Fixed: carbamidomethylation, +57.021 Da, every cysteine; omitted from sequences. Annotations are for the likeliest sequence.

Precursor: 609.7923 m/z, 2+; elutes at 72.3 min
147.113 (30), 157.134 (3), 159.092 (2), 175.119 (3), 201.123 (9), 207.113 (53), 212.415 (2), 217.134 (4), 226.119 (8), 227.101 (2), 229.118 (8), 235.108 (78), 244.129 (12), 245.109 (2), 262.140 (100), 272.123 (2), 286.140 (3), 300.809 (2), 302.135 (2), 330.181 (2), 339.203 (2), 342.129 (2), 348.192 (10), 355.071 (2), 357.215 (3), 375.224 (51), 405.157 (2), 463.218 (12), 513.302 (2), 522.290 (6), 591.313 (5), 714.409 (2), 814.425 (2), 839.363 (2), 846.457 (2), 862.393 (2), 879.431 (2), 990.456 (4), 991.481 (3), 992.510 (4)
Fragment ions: 147.113 (y1); 262.140 (y2); 990.456 (y10); 229.118 (b2); 286.140 (b3); 244.129 (y2-18); 302.135 (y3-17); 201.123 (a2)
Ranked matches:
* DLGAAAHYTGDK (prob. 30%)

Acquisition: The sample is from Rattus norvegicus. The sample: strain: Sprague-Dawley; material: liver; treatment: disulfiram; dose: 100 mg/kg body weight; medium: standard diet; time: 12 weeks. Protease used: trypsin. Fragment spectra were generated by HCD and measured on Q Exactive.